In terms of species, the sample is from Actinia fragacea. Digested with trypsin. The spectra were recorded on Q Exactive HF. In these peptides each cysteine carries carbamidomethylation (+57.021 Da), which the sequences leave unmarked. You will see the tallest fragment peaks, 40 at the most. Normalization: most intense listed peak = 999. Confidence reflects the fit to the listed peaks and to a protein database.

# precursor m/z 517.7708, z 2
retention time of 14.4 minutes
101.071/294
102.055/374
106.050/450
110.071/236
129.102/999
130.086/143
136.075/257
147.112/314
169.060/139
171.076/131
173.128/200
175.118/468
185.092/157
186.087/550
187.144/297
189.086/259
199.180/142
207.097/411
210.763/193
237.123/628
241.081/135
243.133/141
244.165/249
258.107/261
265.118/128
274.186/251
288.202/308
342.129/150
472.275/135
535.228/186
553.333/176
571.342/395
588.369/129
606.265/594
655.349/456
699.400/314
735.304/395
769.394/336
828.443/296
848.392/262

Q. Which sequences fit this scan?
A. KLETVQETS
Match probability: 0.99

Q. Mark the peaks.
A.
| m/z | ion |
|---|---|
| 101.071 | imm Q |
| 102.055 | imm E |
| 106.050 | y1 |
| 189.086 | y2-H2O |
| 207.097 | y2 |
| 472.275 | b4 |
| 553.333 | b5-H2O |
| 571.342 | b5 |
| 699.400 | b6 |
| 828.443 | b7 |